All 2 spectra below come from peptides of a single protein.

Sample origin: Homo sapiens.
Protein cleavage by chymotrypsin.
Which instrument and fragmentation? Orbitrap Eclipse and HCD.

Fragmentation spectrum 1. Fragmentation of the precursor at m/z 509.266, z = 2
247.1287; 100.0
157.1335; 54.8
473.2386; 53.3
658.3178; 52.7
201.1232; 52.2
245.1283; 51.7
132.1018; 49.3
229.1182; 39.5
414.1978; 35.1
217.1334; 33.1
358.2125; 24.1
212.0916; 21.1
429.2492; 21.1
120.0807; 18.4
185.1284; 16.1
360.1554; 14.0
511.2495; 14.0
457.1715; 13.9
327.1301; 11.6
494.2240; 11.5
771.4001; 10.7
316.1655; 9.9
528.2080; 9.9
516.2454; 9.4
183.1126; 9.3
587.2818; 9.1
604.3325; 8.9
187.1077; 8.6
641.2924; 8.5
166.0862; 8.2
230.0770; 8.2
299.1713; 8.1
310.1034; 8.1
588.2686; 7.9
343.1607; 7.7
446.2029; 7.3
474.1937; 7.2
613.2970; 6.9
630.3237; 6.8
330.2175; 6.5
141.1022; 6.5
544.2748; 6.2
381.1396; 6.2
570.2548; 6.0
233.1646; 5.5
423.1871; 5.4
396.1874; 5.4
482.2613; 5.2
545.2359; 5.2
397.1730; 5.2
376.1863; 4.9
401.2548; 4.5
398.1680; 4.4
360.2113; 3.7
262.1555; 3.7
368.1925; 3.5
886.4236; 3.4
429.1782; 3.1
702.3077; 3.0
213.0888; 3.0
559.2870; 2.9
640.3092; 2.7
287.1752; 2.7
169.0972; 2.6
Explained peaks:
247.1287 → y2+
157.1335 → a2+
473.2386 → internal DPFI
658.3178 → b6+
245.1283 → internal PF
132.1018 → y1+
229.1182 → y2-H2O+
414.1978 → b4+
217.1334 → internal PF-CO
358.2125 → internal PFI
120.0807 → F immonium
185.1284 → b2+
360.1554 → internal DPF
511.2495 → b5+
327.1301 → internal NDP
494.2240 → b5-NH3+
771.4001 → b7+
604.3325 → y5+
641.2924 → b6-NH3+
230.0770 → internal ND
299.1713 → b3+
343.1607 → internal IND
474.1937 → internal NDPF
630.3237 → a6+
396.1874 → b4-H2O+
397.1730 → b4-NH3+
376.1863 → internal FID
360.2113 → y3+
886.4236 → b8+
640.3092 → b6-H2O+
Peptide candidates:
- AINDPFIDL, 0.99

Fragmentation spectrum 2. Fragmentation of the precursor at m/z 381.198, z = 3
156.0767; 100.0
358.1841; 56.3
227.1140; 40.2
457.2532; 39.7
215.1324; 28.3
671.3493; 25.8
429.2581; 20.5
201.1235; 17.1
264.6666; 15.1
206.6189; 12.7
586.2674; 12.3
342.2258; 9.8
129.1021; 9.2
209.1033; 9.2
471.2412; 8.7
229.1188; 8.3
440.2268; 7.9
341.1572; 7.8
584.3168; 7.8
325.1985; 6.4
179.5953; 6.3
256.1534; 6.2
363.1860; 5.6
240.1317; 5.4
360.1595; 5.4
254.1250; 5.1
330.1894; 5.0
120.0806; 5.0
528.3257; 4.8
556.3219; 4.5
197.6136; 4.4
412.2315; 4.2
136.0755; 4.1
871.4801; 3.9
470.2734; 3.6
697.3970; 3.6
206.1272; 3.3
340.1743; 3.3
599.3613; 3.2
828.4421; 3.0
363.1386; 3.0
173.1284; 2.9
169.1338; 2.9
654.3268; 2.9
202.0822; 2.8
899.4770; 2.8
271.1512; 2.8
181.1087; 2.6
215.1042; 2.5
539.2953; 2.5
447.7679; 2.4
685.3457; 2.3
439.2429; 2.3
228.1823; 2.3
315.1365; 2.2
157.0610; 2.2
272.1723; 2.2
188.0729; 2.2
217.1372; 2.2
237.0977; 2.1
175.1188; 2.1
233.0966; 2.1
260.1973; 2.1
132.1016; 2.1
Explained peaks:
156.0767 → y1+
358.1841 → b3+
227.1140 → y2+
457.2532 → b4+
671.3493 → b6+
429.2581 → a4+
201.1235 → internal DL-CO
586.2674 → y5+
209.1033 → y2-H2O+
471.2412 → y4+
229.1188 → internal DL
440.2268 → b4-NH3+
341.1572 → b3-NH3+
179.5953 → b3++
360.1595 → internal DLM
330.1894 → a3+
528.3257 → a5+
556.3219 → b5+
470.2734 → internal RVVD
340.1743 → b3-H2O+
654.3268 → b6-NH3+
202.0822 → b2+
271.1512 → internal NR
215.1042 → internal VD
539.2953 → b5-NH3+
685.3457 → y6+
439.2429 → b4-H2O+
Peptide candidates:
- SNRVVDLMAH, 0.99

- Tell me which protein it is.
  Glyceraldehyde-3-phosphate dehydrogenase (GAPDH, P04406).

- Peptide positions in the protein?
  AINDPFIDL (32-40), SNRVVDLMAH (321-330).

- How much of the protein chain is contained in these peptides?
  The peptides include 19 of the 335 residues of the protein (6%).